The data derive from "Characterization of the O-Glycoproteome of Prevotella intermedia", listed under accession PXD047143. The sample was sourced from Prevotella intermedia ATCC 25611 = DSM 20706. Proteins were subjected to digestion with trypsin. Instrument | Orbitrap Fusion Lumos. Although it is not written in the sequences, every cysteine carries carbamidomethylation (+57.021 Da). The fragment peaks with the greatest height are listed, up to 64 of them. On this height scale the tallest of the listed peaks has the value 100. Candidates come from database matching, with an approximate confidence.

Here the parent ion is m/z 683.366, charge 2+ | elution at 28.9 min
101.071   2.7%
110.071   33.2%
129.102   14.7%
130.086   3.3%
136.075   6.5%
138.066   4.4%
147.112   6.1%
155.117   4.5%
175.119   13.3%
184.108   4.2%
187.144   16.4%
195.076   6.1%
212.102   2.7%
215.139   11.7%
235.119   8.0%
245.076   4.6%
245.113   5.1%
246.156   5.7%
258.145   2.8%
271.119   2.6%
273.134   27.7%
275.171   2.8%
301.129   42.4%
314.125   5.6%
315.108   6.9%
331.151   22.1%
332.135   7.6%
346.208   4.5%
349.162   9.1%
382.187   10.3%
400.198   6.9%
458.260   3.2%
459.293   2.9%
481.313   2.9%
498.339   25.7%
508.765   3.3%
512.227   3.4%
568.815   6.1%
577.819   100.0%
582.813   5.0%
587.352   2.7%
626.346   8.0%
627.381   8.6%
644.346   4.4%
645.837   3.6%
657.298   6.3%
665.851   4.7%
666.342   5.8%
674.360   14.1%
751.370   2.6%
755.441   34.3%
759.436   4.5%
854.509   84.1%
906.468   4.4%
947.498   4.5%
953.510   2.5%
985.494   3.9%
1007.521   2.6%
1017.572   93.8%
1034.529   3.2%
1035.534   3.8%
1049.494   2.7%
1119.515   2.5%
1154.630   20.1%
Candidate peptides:
  NPHYVQEPLIR, secure
Modified residues: none | Formula: C62H96N18O17
Fragment ions:
| m/z | ion |
|---|---|
| 577.819 | y9 2+ |
| 1017.572 | y8 |
| 854.509 | y7 |
| 301.129 | internal-HY |
| 755.441 | y6 |
| 110.071 | imm(H) |
| 273.134 | internal-HY-CO |
| 498.339 | y4 |
| 331.151 | b3-H2O |
| 1154.630 | y9 |
| 674.360 | parent-H2O 2+ |
| 175.119 | y1 |
| 349.162 | b3 |
| 627.381 | y5 |
| 626.346 | y10 2+ |
| 235.119 | internal-PH |
| 332.135 | b3-NH3 |
| 400.198 | internal-HYV |
| 136.075 | imm(Y) |
| 195.076 | b2-NH3 |
| 568.815 | y9-H2O 2+ |
| 184.108 | a2 |
| 512.227 | b4 |
| 481.313 | y4-NH3 |
| 212.102 | b2 |
| 101.071 | imm(Q) |